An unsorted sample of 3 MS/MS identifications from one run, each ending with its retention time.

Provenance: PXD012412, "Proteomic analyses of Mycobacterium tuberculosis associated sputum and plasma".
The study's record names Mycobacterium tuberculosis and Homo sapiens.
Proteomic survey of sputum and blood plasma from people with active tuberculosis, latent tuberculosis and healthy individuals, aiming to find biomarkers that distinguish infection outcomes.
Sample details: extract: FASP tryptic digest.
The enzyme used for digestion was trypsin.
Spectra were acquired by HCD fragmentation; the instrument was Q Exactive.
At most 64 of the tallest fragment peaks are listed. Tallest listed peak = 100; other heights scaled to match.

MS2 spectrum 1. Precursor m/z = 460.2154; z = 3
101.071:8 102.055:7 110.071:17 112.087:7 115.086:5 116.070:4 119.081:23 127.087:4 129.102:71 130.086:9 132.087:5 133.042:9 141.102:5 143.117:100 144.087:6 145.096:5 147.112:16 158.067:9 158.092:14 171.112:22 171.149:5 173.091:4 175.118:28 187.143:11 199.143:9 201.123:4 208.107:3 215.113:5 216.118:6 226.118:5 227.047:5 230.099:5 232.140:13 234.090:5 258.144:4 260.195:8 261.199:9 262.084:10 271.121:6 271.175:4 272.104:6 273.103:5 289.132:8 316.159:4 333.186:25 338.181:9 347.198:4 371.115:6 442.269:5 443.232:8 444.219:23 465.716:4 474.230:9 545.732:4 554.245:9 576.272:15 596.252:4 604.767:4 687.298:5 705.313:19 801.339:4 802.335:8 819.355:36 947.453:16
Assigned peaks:
175.118: y1 +R
232.140: y2 +G
333.186: y3 +T
576.272: y5 +DQ
705.313: y6 +E
819.355: y7 +N
947.453: y8 +K
474.230: y8^2+
554.245: y9^2+ +C(+57.02)
604.767: y10^2+ +T
171.112: b2 +GL
158.092: y1-NH3
215.113: y2-NH3
316.159: y3-NH3
443.232: y4-H2O
444.219: y4-NH3
687.298: y6-H2O
801.339: y7-H2O
802.335: y7-NH3
465.716: y8-NH3^2+
545.732: y9-NH3^2+
596.252: y10-NH3^2+
143.117: a2
234.090: internal-TC(+57.02)-CO
262.084: internal-TC(+57.02)
289.132: internal-C(+57.02)K
101.071: imm. Q
102.055: imm. E
112.087: imm. R-NH3
133.042: imm. C(cam)
Best hit: GLTC(+57.02)KNEDQTGR
Match confidence: confident, 99%
Recorded at 16.2 min

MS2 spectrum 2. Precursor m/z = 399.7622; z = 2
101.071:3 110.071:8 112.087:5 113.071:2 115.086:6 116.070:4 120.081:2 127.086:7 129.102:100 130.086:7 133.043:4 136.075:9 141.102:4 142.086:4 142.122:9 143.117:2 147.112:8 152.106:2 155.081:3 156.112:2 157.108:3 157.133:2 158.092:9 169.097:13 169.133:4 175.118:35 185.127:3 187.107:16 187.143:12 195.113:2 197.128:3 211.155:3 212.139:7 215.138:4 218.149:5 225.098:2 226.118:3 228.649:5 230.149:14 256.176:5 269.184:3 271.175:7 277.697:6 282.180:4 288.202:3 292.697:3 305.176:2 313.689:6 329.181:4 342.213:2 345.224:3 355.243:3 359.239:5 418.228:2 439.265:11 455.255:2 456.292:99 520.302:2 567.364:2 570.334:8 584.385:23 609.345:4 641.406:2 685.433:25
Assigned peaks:
175.118: y1 +R
288.202: y2 +I
359.239: y3 +A
456.292: y4 +P
228.649: y4^2+
584.385: y5 +K
292.697: y5^2+
685.433: y6 +T
215.138: b2 +IT
157.108: y1-H2O
158.092: y1-NH3
271.175: y2-NH3
342.213: y3-NH3
439.265: y4-NH3
567.364: y5-NH3
197.128: b2-H2O
187.143: a2
141.102: internal-PA-CO
157.133: internal-AI-CO
169.097: internal-PA
185.127: internal-AI
212.139: internal-TK-H2O
230.149: internal-TK
282.180: internal-PAI
112.087: imm. R-NH3
Best hit: ITKPAIR
Match confidence: confident, 99%
Recorded at 19.1 min

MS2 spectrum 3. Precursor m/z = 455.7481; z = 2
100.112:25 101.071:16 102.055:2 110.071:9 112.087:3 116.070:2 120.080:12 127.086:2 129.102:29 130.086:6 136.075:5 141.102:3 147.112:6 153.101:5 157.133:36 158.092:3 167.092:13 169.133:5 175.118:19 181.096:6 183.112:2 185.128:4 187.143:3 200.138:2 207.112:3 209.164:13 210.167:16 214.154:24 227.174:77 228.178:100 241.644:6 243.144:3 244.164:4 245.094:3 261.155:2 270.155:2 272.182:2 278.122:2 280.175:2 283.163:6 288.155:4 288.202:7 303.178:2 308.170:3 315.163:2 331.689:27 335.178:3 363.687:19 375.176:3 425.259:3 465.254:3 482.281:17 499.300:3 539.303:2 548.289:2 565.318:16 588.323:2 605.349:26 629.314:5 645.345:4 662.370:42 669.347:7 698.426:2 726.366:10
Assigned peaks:
175.118: y1 +R
288.202: y2 +I
482.281: y3 +H(+57.02)
629.314: y4 +M(+15.99)
315.163: y4^2+
726.366: y5 +P
363.687: y5^2+
185.128: b2 +AL
158.092: y1-NH3
465.254: y3-NH3
565.318: y4-CH4SO
283.163: y4-CH4SO^2+
662.370: y5-CH4SO
331.689: y5-CH4SO^2+
157.133: a2
110.071: imm. H
112.087: imm. R-NH3
Best hit: ALPM(+15.99)H(+57.02)IR
Match confidence: probable, 90%
Recorded at 20.4 min